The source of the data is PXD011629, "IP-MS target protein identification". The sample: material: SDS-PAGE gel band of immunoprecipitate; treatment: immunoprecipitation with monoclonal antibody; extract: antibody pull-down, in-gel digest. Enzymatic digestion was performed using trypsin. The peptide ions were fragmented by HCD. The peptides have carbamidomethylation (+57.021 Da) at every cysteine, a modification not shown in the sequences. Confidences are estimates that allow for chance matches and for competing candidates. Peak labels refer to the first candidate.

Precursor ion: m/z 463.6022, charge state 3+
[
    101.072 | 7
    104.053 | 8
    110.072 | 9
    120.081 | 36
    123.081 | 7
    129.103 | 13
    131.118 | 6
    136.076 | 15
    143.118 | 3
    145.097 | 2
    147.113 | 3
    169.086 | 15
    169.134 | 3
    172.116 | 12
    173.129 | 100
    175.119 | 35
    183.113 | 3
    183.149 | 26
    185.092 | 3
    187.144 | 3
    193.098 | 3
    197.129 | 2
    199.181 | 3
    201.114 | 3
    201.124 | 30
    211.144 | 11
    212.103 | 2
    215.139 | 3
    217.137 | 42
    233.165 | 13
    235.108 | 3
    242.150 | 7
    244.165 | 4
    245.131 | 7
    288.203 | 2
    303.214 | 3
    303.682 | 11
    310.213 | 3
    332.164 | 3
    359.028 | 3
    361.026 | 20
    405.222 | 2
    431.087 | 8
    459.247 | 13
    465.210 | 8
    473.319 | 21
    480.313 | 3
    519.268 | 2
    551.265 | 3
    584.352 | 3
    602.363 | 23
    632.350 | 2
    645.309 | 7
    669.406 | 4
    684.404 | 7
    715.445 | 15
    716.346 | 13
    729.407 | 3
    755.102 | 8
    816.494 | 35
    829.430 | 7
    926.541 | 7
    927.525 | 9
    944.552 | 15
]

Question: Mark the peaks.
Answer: y1 at 175.119; y2 at 303.214; y4 at 473.319; y5 at 602.363; y6 at 715.445; y7 at 816.494; y8 at 944.552; b2 at 201.124; b3 at 332.164; y5-18 at 584.352; y8-18 at 926.541; y8-17 at 927.525; b2-18 at 183.113; a2 at 173.129; internal TL-28 at 187.144; internal TL-18 at 197.129; internal TL at 215.139; internal LM-28 at 217.137; internal IQ at 242.150; internal LM at 245.131; Q immonium at 101.072; M immonium at 104.053

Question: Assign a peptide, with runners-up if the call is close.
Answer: SLMIQTLEAVKR (0.99)

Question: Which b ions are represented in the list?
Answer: b2 and b3.

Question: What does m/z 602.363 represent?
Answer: Assignment for m/z 602.363: y5, i.e. the last 5 residues (EAVKR), charge 1+.